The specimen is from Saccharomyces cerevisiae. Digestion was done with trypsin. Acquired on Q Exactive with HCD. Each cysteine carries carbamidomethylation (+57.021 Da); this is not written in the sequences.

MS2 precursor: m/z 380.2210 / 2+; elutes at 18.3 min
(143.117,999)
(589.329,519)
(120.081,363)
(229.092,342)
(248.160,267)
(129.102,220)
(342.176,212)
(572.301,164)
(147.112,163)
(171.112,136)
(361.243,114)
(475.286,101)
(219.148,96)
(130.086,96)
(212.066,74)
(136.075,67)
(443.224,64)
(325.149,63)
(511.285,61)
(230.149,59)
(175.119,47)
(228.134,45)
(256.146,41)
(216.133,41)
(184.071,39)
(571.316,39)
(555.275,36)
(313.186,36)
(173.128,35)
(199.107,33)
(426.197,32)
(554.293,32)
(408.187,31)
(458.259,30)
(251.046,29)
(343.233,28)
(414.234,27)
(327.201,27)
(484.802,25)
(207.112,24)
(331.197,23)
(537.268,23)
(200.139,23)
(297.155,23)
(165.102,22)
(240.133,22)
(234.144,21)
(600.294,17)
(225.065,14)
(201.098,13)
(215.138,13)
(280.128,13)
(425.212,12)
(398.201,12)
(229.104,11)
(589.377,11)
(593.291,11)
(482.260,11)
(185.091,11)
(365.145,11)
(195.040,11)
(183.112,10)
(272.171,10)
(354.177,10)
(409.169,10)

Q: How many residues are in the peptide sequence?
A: Residues: 7.

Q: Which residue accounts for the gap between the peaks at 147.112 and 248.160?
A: The gap amounts to 101.048; the matching residue is threonine (T) at residue mass 101.048.

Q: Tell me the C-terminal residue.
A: Lysine, K.

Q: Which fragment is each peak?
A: 147.11 y1, 248.16 y2, 361.24 y3, 475.29 y4, 589.33 y5, 171.11 b2, 129.10 y1-H2O, 130.09 y1-NH3, 230.15 y2-H2O, 343.23 y3-H2O, 458.26 y4-NH3, 571.32 y5-H2O, 572.30 y5-NH3, 143.12 a2, 200.14 internal-LN-CO, 201.10 internal-NN-CO, 215.14 internal-LT, 228.13 internal-LN, 229.09 internal-NN, 342.18 internal-LNN, 443.22 internal-NNLT

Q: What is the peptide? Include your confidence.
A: GLNNLTK
How sure: near certain, 99%